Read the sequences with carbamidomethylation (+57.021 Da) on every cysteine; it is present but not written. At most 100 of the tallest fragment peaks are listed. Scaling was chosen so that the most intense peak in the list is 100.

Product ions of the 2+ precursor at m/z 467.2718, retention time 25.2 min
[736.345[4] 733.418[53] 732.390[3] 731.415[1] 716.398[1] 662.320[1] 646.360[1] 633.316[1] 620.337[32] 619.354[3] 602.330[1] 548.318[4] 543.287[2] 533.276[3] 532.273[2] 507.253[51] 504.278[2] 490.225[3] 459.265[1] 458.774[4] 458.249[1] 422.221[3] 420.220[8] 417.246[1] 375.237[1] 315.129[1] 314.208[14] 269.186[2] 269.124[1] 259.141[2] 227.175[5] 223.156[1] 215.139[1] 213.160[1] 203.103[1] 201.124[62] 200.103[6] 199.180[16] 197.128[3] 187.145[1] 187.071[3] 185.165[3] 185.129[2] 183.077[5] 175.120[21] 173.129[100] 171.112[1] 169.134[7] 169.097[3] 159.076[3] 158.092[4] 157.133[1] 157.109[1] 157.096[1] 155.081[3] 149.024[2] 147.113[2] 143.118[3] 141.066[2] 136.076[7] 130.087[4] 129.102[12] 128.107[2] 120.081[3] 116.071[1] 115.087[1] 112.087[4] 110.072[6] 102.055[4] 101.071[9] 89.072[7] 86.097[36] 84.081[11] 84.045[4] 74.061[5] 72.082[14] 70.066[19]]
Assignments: y1 (175.120), y4 (420.220), y5 (507.253), y6 (620.337), y7 (733.418), b2 (201.124), b3 (314.208), y1-H2O (157.109), y1-NH3 (158.092), y2-NH3 (259.141), y5-NH3 (490.225), y6-H2O (602.330), y7-NH3 (716.398), a1 (74.061), a2 (173.129), VL-CO internal (185.165), LI-CO internal (199.180), VL internal (213.160), LI internal (227.175), immonium V (72.082), immonium L/I (86.097), immonium R-NH3 (112.087)
ID: TVLISGSTR
Confidence: confident, 99%
PTMs: none; Molecular formula: C39H72N12O14; Error: -0.1 ppm; Protein match: Short chain dehydrogenase (FRAAL3426, Q0RK88); Protein positions: 9-17; Organism: Frankia alni; Precursor neutral mass: 932.529 Da; Residues whose order the peaks leave open: T1-V2, G6-T8

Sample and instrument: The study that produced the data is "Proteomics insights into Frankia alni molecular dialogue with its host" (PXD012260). In terms of species, the sample is from Frankia alni ACN14a. The sample: strain: ACN14a. Digested with trypsin. Instrument = Q Exactive.